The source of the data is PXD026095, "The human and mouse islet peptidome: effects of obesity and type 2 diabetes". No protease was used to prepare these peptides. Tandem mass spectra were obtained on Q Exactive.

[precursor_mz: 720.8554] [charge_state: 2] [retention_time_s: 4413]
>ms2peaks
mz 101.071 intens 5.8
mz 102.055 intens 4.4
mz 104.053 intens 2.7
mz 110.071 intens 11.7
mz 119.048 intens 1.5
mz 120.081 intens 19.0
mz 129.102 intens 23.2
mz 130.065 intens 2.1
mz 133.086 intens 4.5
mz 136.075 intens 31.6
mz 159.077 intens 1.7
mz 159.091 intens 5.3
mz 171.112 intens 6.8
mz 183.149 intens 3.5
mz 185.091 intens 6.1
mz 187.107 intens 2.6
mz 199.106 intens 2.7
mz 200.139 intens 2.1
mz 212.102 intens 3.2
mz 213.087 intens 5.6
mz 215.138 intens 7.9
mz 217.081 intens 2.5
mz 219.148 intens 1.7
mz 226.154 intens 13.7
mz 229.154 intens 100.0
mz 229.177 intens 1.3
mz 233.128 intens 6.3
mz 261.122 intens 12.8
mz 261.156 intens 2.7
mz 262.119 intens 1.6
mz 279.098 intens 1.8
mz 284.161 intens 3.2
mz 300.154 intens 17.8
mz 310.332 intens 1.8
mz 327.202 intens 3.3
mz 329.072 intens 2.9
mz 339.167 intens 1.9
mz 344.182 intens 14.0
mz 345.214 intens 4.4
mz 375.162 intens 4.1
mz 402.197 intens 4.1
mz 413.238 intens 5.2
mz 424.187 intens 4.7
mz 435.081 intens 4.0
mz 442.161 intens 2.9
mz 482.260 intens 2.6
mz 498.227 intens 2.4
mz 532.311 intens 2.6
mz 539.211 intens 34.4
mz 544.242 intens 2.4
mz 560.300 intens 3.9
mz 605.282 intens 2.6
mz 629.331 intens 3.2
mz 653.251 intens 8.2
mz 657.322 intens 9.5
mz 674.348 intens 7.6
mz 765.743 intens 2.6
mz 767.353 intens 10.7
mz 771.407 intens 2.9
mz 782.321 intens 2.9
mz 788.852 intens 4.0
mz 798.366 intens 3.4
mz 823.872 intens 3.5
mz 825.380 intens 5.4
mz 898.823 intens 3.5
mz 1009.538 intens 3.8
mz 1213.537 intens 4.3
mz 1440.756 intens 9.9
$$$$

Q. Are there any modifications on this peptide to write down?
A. No, none.

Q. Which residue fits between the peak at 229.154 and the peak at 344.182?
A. Spacing 115.028 -> aspartate (D), residue mass 115.027.

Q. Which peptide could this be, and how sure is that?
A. LGELFNPYYDPL
Chance of being right: 0.99

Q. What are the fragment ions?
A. 102.06 is imm(E), 120.08 is imm(F), 136.08 is imm(Y), 171.11 is b2, 185.09 is internal-DP-CO, 212.10 is internal-NP, 213.09 is internal-DP, 229.15 is y2, 233.13 is internal-PY-CO, 261.12 is internal-PY, 262.12 is internal-FN, 279.10 is internal-YD, 300.15 is b3, 344.18 is y3, 375.16 is internal-NPY, 413.24 is b4, 424.19 is internal-PYY, 442.16 is internal-YYD, 539.21 is internal-PYYD, 657.32 is b6-NH3, 674.35 is b6, 767.35 is y6, 771.41 is b7

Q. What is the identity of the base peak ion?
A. The signal at m/z 229.154 corresponds to y2, namely the last 2 residues (PL), charge 1+.

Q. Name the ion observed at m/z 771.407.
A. The identity of the m/z 771.407 peak is b7: the first 7 residues (LGELFNP), charge 1+.

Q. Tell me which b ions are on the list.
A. b2, b3, b4, b6 and b7.

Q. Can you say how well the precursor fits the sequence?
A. That is an error of -0.7 ppm, since the calculated m/z is 720.8559.